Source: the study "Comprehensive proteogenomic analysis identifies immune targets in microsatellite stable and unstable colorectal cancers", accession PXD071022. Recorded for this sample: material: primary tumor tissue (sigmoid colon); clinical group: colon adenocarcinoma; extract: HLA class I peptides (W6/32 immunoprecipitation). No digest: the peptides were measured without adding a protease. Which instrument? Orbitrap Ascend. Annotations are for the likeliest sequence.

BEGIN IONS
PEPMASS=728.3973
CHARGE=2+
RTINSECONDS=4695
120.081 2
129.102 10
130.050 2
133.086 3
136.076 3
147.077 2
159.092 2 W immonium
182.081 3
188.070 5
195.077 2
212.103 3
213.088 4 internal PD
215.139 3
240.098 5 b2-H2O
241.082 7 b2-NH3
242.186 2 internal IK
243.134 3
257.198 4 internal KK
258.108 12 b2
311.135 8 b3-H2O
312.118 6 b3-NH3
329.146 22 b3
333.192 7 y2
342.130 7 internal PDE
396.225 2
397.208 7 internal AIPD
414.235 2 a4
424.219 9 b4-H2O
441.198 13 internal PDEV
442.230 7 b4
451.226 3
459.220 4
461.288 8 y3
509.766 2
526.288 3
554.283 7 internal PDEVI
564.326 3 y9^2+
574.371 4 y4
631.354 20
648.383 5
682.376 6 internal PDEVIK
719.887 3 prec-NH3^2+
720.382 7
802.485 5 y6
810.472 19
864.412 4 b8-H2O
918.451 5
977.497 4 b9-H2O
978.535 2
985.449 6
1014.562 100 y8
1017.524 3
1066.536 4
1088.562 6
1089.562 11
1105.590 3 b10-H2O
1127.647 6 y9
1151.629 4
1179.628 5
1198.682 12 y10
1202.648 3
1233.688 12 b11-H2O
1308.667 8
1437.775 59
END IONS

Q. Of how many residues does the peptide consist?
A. Number of residues: 12.

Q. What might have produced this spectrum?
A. QEAIPDEVIKKW, probability 0.99

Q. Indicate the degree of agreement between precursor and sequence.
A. With a calculated m/z of 728.3957, the error comes to +2.1 ppm.